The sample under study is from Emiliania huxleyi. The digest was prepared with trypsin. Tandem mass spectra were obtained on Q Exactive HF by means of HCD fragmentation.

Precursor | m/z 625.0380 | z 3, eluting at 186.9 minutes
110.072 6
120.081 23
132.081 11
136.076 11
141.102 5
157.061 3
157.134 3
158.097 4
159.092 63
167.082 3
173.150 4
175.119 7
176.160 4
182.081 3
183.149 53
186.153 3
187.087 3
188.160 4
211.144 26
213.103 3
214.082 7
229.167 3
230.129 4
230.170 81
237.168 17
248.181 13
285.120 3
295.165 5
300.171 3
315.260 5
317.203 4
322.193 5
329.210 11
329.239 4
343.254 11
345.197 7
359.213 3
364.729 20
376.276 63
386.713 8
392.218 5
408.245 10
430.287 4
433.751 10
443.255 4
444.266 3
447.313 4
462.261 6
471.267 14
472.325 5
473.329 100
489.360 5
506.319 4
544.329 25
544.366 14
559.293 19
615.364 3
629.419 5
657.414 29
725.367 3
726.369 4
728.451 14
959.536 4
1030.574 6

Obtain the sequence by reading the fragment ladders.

Taking the precursor at m/z 625.0380 with its charge of 3+, we get a neutral mass of 1872.092 Da.

y ions, from the C-terminus, starting at water plus a proton (19.018):
y1 376.276: +357.258 = K(+229.16)
y2 473.329: +97.053 = P
y3 544.366: +71.037 = A
From the final y ion to the whole peptide (MH+): 1328.73 = an unresolved gap

b ladder (N-terminus first), start = proton (1.007):
b1 343.254: +342.247 = L/I with the terminal +229.16
b2 430.287: +87.033 = S
b3 544.329: +114.042 = N
b4 657.414: +113.085 = L/I
b5 728.451: +71.037 = A
b? 959.536: +231.085 = possibly A + C(+57.02) (order not shown)
b? 1030.574: +71.038 = A

Joining the ladders at b 1030.574 and y 544.366: 299.17 = possibly L/I + W (order not shown)

These singly charged ions give only part of the sequence: (tmt)-LSNLA{231.085}A{299.17}APK(tmt). Mass does not tell L from I, so L stands for either.

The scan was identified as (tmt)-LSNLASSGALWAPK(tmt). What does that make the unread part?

231.085 = SSG (calculated 231.086)
299.17 = LW (calculated 299.163)
Calculated mass 1872.087 Da; observed 1872.092 Da.

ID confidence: 0.99
Fragment matches: y1 (376.276) | y2 (473.329) | y2^2 (237.168) | y3 (544.366) | b1 (343.254) | b2 (430.287) | b3 (544.329) | b4 (657.414) | b5 (728.451) | b8 (959.536) | b9 (1030.574) | a1 (315.260) | a4 (629.419) | internal LW (300.171) | immonium W (159.092) | cleaved tag (230.170)